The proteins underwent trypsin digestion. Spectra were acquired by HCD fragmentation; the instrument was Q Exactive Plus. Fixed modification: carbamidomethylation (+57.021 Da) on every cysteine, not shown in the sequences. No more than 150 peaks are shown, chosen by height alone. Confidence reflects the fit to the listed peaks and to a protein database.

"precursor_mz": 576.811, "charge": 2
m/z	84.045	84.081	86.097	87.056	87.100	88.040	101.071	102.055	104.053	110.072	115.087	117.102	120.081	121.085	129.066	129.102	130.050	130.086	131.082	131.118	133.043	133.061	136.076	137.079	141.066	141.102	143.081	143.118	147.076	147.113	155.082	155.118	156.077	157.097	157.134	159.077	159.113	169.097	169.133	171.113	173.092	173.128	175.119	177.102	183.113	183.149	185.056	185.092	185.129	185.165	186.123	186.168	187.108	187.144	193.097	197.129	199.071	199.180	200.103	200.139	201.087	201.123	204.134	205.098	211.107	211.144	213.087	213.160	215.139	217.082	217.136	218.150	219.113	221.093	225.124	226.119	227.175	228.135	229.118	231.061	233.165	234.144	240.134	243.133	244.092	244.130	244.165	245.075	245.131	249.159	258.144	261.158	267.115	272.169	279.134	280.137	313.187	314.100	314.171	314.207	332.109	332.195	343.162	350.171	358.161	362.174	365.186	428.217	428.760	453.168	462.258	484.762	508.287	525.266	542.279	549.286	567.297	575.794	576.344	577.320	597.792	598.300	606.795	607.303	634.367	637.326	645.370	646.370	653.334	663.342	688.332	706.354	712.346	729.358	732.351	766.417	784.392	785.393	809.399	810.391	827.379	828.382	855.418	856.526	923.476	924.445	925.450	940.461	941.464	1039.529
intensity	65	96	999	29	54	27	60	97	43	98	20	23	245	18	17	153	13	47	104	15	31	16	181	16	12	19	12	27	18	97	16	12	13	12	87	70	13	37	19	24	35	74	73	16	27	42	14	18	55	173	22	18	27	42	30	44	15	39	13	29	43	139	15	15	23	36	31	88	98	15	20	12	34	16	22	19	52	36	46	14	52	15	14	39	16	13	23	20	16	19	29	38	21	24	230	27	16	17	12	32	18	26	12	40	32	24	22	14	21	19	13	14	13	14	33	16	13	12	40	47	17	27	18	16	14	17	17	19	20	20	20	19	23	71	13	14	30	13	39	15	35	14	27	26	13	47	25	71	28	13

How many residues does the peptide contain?
Peptide length = 10 residues.

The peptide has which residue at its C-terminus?
Lysine [K].

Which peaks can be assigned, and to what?
86.10 imm L/I, 136.08 imm Y, 185.17 a_2, 129.10 y_1-H2O, 147.11 y_1, 102.06 imm E, 84.08 imm K-NH3, 213.16 b_2, 940.46 y_8, 84.05 imm E-H2O, 87.10 imm L/I 13C, 130.09 y_1-NH3, 827.38 y_7, 258.14 y_2-H2O, 941.46 y_8 13C, 88.04 imm D, 712.35 y_6, 186.17 a_2 13C, 549.29 y_5, 137.08 imm Y 13C, 828.38 y_7 13C, 1039.53 y_9, 462.26 y_4

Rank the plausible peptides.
{"IVIDYSSVEK": "almost certain, 99%"}

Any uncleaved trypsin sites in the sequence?
Count: 0.

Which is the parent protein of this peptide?
Uncharacterized protein (GL50803_0014390, A0A644FBG1, Giardia intestinalis), residues 1168 to 1177.

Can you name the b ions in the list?
b2.